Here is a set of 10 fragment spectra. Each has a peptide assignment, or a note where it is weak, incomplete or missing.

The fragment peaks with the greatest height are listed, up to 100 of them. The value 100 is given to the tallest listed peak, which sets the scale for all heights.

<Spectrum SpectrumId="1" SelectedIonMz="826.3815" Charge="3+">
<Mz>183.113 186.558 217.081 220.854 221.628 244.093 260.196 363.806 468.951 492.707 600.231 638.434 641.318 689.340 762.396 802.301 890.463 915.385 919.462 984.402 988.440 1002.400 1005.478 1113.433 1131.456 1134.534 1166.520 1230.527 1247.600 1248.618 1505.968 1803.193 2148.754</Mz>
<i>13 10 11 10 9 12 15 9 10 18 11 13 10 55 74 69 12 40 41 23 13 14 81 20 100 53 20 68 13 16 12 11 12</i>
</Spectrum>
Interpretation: HSGFEDELSEVLEN[Deamidated]QSSQAELK 0.80; or HSGFEDELSEVLENQ[Deamidated]SSQAELK 0.10
Protein's organism: Homo sapiens
Peak identities (best match): int SE at 217.081, int N[Deamidated]Q at 244.093, y2 at 260.196, b9-H2O²⁺ at 492.707, y7 at 762.396, b7 at 802.301, y8 at 890.463, b8 at 915.385, b9-H2O at 984.402, y9-NH3 at 988.440, b9 at 1002.400, y9 at 1005.478, b10-H2O at 1113.433, b10 at 1131.456, y10 at 1134.534, b11 at 1230.527, y11 at 1247.600

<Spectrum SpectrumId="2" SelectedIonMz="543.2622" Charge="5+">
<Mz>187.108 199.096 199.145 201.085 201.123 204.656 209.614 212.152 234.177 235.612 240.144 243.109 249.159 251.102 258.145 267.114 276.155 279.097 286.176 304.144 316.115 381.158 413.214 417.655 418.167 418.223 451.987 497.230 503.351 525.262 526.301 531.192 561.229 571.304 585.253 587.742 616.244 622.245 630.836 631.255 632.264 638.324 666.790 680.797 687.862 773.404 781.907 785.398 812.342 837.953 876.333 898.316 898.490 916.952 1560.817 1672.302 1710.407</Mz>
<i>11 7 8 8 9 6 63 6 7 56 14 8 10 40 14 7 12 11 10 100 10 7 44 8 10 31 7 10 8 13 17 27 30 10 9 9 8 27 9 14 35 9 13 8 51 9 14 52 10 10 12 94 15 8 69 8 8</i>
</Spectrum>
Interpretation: RM[Oxidation]PC[Carbamidomethyl]AEDYLSVVLNQLC[Carbamidomethyl]VLHEK plus a sodium ion in place of a proton (+21.982 Da), site not determined 0.90
Protein's organism: Homo sapiens
Peak identities: int SV at 187.108, int VV at 199.145, int AE at 201.085, int LS at 201.123, b2-CH4SO at 240.144, int NQ at 243.109, y2-H2O at 258.145, y2 at 276.155, int SVV at 286.176, b2 at 304.144, b6²⁺ at 381.158, y3 at 413.214, b4-CH4SO at 497.230, y4 at 526.301, b8²⁺ at 531.192, b4 at 561.229, b9²⁺ at 587.742, b10-H2O²⁺ at 622.245, b10²⁺ at 631.255, b5 at 632.264, b11²⁺ at 680.797, y6 at 785.398, b7 at 898.316, y7 at 898.490

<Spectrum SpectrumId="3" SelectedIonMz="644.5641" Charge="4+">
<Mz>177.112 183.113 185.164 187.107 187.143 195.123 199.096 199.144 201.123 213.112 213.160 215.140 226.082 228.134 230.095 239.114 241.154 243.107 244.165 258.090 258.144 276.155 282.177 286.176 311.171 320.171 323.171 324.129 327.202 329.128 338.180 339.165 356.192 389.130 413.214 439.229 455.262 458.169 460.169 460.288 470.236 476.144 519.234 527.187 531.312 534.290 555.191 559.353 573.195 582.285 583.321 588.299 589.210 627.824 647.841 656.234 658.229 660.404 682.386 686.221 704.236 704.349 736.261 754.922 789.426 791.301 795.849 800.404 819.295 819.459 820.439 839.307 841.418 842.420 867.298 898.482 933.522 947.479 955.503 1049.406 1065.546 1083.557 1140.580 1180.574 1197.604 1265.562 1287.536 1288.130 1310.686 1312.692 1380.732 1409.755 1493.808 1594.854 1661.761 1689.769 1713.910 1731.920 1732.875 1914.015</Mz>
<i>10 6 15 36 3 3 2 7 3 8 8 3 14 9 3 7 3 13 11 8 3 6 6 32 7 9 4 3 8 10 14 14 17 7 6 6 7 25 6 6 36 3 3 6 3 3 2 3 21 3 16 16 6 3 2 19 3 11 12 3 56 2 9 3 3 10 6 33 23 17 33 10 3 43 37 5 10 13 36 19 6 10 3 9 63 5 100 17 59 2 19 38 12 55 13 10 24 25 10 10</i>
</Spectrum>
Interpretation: MPC[Carbamidomethyl]AEDYLSVVLNQLC[Carbamidomethyl]VLH[Carbamidomethyl]EK 0.75
Peak identities: y5³⁺ at 228.134, y2-H2O at 258.144, y2 at 276.155, int SVV at 286.176, int VLN at 327.202, int PC[Carbamidomethyl]A at 329.128, int LNQ at 356.192, b3 at 389.130, int VLNQ at 455.262, int PC[Carbamidomethyl]AE at 458.169, b4 at 460.169, y3 at 470.236, int C[Carbamidomethyl]AED at 476.144, int PC[Carbamidomethyl]AED at 573.195, y4 at 583.321, b5 at 589.210, y5 at 682.386, b6-H2O at 686.221, b6 at 704.236, int PC[Carbamidomethyl]AEDY at 736.261, y12²⁺ at 754.922, y13-H2O²⁺ at 789.426, a7 at 839.307, y6 at 842.420, b7 at 867.298, y7 at 955.503, b9-H2O at 1049.406, y8-H2O at 1065.546, y8 at 1083.557, y9-NH3 at 1180.574, y9 at 1197.604, b11 at 1265.562, y10 at 1310.686, y11 at 1409.755

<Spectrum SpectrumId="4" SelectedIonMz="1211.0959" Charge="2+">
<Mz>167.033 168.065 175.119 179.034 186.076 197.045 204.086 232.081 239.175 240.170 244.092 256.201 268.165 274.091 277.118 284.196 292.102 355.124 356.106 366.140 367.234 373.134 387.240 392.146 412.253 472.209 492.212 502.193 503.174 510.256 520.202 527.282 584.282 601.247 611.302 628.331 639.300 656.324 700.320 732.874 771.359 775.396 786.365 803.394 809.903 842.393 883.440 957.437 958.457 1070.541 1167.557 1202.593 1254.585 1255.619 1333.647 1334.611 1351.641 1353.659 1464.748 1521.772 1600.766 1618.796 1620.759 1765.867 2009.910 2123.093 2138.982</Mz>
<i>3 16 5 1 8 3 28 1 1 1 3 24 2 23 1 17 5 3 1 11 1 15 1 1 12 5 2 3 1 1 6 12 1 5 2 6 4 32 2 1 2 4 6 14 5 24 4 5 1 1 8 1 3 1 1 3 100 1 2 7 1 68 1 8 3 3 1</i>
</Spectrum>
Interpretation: [Carbamidomethyl]-LLQDEFPGIPSPLDAAVEC[Carbamidomethyl]HR 0.70
Peak identities: y1 at 175.119, int QD at 244.092, a2 at 256.201, int PGI at 268.165, int EF at 277.118, b2 at 284.196, int QDE-H2O at 355.124, int QDE at 373.134, int DEF at 392.146, b3 at 412.253, y3 at 472.209, b4-NH3 at 510.256, int QDEF at 520.202, b4 at 527.282, y10²⁺ at 584.282, y4 at 601.247, a5 at 628.331, b5-NH3 at 639.300, b5 at 656.324, y5 at 700.320, y13²⁺ at 732.874, y6 at 771.359, a6 at 775.396, b6-NH3 at 786.365, b6 at 803.394, y15²⁺ at 809.903, y7 at 842.393, y16²⁺ at 883.440, b9 at 1070.541, y10 at 1167.557, p-NH3²⁺ at 1202.593, y11 at 1254.585, y12-H2O at 1333.647, y12-NH3 at 1334.611, y12 at 1351.641, y15 at 1618.796, y16 at 1765.867

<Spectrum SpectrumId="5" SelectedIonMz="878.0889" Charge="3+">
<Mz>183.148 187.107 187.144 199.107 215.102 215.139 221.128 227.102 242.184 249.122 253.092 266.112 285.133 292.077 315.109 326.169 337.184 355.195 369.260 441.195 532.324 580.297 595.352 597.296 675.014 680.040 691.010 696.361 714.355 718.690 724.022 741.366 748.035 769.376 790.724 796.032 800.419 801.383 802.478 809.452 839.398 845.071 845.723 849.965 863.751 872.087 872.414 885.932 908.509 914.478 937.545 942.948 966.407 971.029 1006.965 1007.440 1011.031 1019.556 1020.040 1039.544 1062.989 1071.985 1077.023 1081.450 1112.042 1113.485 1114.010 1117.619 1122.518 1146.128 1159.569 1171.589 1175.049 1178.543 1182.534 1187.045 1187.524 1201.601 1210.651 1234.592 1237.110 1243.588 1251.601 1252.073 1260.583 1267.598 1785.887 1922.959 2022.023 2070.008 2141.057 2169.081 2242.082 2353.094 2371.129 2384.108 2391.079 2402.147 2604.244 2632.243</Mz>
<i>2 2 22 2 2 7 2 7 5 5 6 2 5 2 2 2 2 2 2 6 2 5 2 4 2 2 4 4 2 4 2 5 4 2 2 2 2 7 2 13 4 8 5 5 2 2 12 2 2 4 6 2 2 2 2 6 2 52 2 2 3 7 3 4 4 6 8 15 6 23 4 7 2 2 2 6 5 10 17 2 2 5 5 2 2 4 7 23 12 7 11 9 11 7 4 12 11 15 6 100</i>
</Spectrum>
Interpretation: unassigned

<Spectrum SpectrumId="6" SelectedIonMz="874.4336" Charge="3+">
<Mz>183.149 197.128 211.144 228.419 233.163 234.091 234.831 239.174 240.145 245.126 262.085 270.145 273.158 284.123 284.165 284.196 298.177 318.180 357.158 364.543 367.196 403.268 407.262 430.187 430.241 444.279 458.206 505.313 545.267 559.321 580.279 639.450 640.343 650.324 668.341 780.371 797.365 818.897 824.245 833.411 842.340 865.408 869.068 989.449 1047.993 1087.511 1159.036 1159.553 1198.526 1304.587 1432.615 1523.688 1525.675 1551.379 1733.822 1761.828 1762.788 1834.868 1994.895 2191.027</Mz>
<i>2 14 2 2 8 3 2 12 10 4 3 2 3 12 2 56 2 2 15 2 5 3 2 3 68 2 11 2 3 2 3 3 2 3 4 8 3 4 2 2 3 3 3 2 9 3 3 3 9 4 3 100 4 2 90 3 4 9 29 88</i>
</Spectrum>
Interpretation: GLLFPVC[Carbamidomethyl]TPLPVEGELC[Carbamidomethyl]H[Carbamidomethyl]DPASR 0.30; or GLLFPVC[Carbamidomethyl]TPLPVEGE[Carbamidomethyl]LC[Carbamidomethyl]HDPASR 0.10
Peak identities (best match): int PL-CO at 183.149, int PV at 197.128, int PL at 211.144, int C[Carbamidomethyl]T-CO at 234.091, y2-NH3 at 245.126, int C[Carbamidomethyl]T at 262.085, int DPA at 284.123, b3 at 284.196, int PVC[Carbamidomethyl] at 357.158, int PLPV at 407.262, y4 at 430.241, int PVC[Carbamidomethyl]T at 458.206, y5 at 545.267, int PVC[Carbamidomethyl]TPL at 668.341, y14²⁺ at 818.897, y17-NH3²⁺ at 989.449, b19-H2O²⁺ at 1087.511, y10 at 1198.526, y13 at 1523.688, y15 at 1733.822, y16 at 1834.868, y17 at 1994.895, y19 at 2191.027

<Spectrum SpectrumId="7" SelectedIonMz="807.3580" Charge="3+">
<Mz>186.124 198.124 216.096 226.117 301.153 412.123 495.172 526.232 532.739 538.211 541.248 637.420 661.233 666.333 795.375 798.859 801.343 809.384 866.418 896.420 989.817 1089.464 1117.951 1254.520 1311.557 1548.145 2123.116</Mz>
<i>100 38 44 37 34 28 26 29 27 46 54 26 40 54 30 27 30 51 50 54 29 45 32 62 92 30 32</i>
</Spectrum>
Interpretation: GKDSYETSQLDDQSAETHSH[Carbamidomethyl]K 0.20; or GKDSYETSQLDDQSAETH[Carbamidomethyl]SHK 0.20
Peak identities (best match): b2 at 186.124, int SQ at 216.096, b3 at 301.153, int DSYE at 495.172, y9-NH3²⁺ at 532.739, y5 at 666.333, y6 at 795.375, y7 at 866.418, y11 at 1311.557

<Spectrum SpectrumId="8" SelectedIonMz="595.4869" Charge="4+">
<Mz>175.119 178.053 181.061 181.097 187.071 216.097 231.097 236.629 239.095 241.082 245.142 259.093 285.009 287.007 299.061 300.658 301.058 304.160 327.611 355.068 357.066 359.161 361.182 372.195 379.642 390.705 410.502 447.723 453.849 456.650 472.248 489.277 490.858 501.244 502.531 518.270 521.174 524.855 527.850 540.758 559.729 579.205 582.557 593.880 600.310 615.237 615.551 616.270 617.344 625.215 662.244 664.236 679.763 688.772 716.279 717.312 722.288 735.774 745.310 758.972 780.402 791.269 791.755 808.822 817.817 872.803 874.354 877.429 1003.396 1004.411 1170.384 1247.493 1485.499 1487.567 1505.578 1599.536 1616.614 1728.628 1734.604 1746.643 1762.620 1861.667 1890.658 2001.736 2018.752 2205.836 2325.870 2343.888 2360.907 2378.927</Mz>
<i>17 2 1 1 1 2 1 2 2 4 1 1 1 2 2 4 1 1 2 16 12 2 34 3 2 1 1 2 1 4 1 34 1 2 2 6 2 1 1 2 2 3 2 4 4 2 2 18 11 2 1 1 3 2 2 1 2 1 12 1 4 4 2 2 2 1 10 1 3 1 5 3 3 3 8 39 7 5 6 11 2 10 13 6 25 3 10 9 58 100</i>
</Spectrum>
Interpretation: SQREDEEEEEGENYQKGER plus a calcium ion in place of two protons (+37.947 Da), site not determined 0.90
Protein's organism: Homo sapiens
Peak identities: y1 at 175.119, y3²⁺ at 181.097, int GE at 187.071, b2 at 216.097, int EE-CO at 231.097, y4-NH3²⁺ at 236.629, int EE-H2O at 241.082, y4²⁺ at 245.142, int EE at 259.093, y5-NH3²⁺ at 300.658, y2 at 304.160, y3 at 361.182, b3 at 372.195, y6²⁺ at 390.705, y7²⁺ at 447.723, y4-NH3 at 472.248, y4 at 489.277, b4 at 501.244, y12³⁺ at 502.531, y9²⁺ at 540.758, y5-NH3 at 600.310, b5 at 616.270, y5 at 617.344, y11-H2O²⁺ at 679.763, y11²⁺ at 688.772, a6 at 717.312, b6 at 745.310, y6 at 780.402, b13-H2O²⁺ at 791.269, b13-NH3²⁺ at 791.755, y13²⁺ at 817.817, b14-H2O²⁺ at 872.803, b7 at 874.354, b8 at 1003.396, y10 at 1247.493, b12 at 1485.499, y12-H2O at 1487.567, y12 at 1505.578, b13 at 1599.536, y13-H2O at 1616.614, y14-NH3 at 1746.643, y15-NH3 at 1861.667, b15 at 1890.658, b16-NH3 at 2001.736, b16 at 2018.752, p at 2378.927

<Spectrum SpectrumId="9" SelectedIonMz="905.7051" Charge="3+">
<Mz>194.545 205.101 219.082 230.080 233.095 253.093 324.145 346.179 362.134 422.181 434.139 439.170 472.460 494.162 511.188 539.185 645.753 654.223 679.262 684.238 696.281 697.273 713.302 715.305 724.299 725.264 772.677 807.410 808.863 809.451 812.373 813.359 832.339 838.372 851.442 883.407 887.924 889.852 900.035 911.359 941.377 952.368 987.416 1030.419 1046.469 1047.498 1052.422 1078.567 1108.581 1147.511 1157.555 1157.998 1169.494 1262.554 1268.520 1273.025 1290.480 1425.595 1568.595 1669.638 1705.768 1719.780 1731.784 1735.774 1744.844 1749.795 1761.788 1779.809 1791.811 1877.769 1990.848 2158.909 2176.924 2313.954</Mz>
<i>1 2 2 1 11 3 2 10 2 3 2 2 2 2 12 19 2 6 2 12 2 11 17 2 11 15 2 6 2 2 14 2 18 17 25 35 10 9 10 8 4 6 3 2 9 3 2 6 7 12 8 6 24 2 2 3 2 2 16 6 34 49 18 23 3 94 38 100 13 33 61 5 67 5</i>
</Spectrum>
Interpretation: GNDDHWIVDTDYDTYAVQYSC[Carbamidomethyl]R with a sodium ion in place of a proton (+21.982 Da); the site is not settled 0.90
Protein's organism: Homo sapiens
Peak identities: y3 at 422.181, int DHW at 439.170, a5 at 511.188, b5 at 539.185, b11²⁺ at 645.753, y5-NH3 at 696.281, a6 at 697.273, y5 at 713.302, b6 at 725.264, y6 at 812.373, y13²⁺ at 832.339, y7 at 883.407, y14²⁺ at 889.852, p-NH3³⁺ at 900.035, b16²⁺ at 952.368, y16-NH3²⁺ at 987.416, y8 at 1046.469, y9 at 1147.511, y10 at 1262.554, b11 at 1290.480, y11 at 1425.595, b13 at 1568.595, b14 at 1669.638, y15 at 1877.769, y16 at 1990.848, y17-H2O at 2158.909, y17 at 2176.924, y18 at 2313.954

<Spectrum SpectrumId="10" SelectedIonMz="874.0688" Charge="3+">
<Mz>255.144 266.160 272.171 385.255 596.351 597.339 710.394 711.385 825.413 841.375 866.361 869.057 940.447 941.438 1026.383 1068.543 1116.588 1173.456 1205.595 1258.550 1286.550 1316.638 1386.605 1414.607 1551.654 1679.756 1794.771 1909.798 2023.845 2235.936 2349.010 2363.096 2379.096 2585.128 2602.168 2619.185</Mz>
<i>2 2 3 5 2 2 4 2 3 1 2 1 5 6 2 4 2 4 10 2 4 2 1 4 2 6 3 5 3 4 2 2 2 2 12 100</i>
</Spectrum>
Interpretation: no reliable match

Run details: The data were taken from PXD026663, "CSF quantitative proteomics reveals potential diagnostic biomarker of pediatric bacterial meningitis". This sample is of Homo sapiens origin. Label-free proteomics of cerebrospinal fluid from children with bacterial meningitis, viral meningitis and non-infected hospital controls. The aim is to find proteins that distinguish bacterial meningitis from the other groups as diagnostic biomarkers. Proteins were digested with trypsin. Instrument = Q Exactive. Note that fragments of known charge are reported as if singly charged.